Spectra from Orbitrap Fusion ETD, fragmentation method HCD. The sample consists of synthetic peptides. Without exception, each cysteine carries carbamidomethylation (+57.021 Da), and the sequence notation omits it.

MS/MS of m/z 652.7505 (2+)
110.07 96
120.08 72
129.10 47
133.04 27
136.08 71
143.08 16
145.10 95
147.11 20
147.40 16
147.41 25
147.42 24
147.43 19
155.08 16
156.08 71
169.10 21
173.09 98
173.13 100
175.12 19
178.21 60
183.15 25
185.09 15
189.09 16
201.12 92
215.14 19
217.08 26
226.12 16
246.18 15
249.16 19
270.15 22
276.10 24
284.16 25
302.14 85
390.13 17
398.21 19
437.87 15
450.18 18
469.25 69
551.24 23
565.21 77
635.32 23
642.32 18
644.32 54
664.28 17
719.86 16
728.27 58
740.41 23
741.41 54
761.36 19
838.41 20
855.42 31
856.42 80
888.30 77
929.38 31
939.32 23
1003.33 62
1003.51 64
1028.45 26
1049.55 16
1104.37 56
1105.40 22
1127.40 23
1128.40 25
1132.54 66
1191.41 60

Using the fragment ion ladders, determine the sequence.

With a charge of 2+, the precursor at m/z 652.7505 amounts to 1303.486 Da as a neutral molecule.

Take water plus a proton (19.018) as the start and read the y series from the C-terminus:
y1 156.08: +137.06 = H
y3 450.18: +294.10 = maybe F + M(+15.99), or M + Y; order not shown
y4 565.21: +115.03 = D
y5 728.27: +163.06 = Y
y6 888.30: +160.03 = C(+57.02)
y7 1003.33: +115.03 = D
y8 1104.37: +101.04 = T
y9 1191.41: +87.04 = S
Gap from the last y ion to MH+: 113.08 = L/I

Result: LSTDCYD<gap 294.10>H, incomplete where a mass is shown. I and L are not distinguished.

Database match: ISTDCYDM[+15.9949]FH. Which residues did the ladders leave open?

Gap 294.10 -> M[+15.9949]F (294.104)
Total: 1303.485 Da calculated, 1303.486 Da from the precursor.

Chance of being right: 0.99
Fragment assignments: {"immonium H": 110.07, "immonium F": 120.08, "immonium C(cam)": 133.04, "immonium Y": 136.08, "y1": 156.08, "a2": 173.13, "b2": 201.12, "b3-H2O": 284.16, "y3": 450.18, "y4": 565.21, "y5-CH4SO": 664.28, "y5": 728.27, "y6": 888.30, "y7-CH4SO": 939.32, "y7": 1003.33, "y8": 1104.37, "y9-CH4SO": 1127.40, "y9-CH4SO isotope": 1128.40, "y9": 1191.41}